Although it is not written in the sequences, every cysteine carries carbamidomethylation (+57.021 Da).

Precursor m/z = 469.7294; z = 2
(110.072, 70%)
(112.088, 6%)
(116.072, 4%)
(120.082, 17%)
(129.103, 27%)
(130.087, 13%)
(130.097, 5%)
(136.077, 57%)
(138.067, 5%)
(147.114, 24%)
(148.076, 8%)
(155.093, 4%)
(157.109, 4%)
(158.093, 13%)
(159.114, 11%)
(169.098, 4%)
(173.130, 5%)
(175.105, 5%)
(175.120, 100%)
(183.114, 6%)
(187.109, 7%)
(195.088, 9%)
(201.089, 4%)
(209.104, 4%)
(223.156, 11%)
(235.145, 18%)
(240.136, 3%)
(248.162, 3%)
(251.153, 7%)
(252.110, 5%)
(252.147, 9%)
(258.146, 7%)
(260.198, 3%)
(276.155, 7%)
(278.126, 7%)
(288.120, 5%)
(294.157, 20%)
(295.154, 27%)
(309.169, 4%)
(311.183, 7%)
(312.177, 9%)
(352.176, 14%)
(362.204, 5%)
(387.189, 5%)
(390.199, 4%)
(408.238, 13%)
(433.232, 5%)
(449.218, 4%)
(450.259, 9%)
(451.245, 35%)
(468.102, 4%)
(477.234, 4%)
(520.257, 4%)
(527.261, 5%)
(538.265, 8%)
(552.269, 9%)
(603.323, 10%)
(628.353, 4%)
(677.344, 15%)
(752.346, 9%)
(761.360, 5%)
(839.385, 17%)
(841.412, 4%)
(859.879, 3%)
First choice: VSAEFEEK
Reliability: 99%
Lower-ranked matches: none
PTMs: none; Molecular formula: C41H63N9O16; Calculated mass: 937.4393 Da; Precursor mass error: +5.3 ppm; Intensity explained: 21%; Bonds covered: 6 of 7; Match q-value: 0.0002; Protein: Long-chain fatty acid transporter (ACB1, A0A1D8PQN3); Organism: Candida albicans
Peak identities:
147.114  y1 +K
276.155  y2 +E
552.269  y4 +FE
752.346  y6 +AE
839.385  y7 +S
187.109  b2 +VS
258.146  b3 +A
387.189  b4 +E
129.103  y1-H2O
130.087  y1-NH3
169.098  b2-H2O
240.136  b3-H2O
159.114  a2
120.082  Imm-F

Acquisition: The origin of the sample is Candida albicans. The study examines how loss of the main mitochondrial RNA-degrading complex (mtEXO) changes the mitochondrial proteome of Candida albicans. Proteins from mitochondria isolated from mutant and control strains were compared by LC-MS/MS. The sample: material: isolated mitochondria; extract: FASP trypsin digest. Proteins were subjected to digestion with trypsin. Instrument = LTQ Orbitrap Elite; fragmentation = HCD.